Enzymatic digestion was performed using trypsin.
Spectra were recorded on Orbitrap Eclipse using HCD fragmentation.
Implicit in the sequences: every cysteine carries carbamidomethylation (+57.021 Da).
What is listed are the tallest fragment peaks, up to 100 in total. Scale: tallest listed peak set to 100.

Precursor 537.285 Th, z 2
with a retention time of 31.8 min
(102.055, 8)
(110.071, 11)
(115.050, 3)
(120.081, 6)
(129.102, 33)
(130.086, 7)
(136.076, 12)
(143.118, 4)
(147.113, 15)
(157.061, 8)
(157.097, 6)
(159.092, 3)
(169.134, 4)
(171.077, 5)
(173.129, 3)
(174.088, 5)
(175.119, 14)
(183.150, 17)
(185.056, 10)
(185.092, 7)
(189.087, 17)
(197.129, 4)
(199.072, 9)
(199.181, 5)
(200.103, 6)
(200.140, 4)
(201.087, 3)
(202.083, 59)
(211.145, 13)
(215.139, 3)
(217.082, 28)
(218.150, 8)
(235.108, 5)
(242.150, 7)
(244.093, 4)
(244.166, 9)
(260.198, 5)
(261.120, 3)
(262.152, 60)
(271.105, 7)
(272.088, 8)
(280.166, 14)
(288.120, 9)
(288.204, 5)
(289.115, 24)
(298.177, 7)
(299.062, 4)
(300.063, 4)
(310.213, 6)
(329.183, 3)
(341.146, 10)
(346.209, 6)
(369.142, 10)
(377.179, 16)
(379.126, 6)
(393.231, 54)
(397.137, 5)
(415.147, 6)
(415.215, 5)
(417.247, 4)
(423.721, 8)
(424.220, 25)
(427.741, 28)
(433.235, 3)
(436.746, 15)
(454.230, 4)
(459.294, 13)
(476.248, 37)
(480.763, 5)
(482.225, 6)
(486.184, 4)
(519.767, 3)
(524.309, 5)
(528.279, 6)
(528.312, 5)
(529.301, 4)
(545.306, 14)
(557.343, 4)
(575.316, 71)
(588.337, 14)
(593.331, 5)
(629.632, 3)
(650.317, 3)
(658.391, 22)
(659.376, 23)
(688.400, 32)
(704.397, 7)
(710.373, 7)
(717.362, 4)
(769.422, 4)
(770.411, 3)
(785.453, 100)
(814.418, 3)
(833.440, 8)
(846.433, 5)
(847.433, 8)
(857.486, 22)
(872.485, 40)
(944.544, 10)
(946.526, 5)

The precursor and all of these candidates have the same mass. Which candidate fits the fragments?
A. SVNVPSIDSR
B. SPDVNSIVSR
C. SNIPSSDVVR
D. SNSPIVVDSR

D, that is, SNSPIVVDSR.

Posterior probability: 99%
Annotated peaks:
| m/z | ion |
|---|---|
| 175.119 | y1 |
| 262.152 | y2 |
| 377.179 | y3 |
| 476.248 | y4 |
| 575.316 | y5 |
| 688.400 | y6 |
| 785.453 | y7 |
| 393.231 | y7++ |
| 872.485 | y8 |
| 436.746 | y8++ |
| 202.083 | b2 |
| 289.115 | b3 |
| 427.741 | y8-H2O++ |
| 185.056 | b2-NH3 |
| 271.105 | b3-H2O |
| 272.088 | b3-NH3 |
| 369.142 | b4-NH3 |
| 482.225 | b5-NH3 |
| 174.088 | a2 |
| 261.120 | a3 |
| 528.279 | precursor-H2O++ |
| 157.097 | internal SP-CO |
| 183.150 | internal PI-CO |
| 185.092 | internal SP |
| 211.145 | internal PI |
| 280.166 | internal SPI-H2O |
| 298.177 | internal SPI |
| 310.213 | internal PIV |
| 524.309 | internal PIVVD |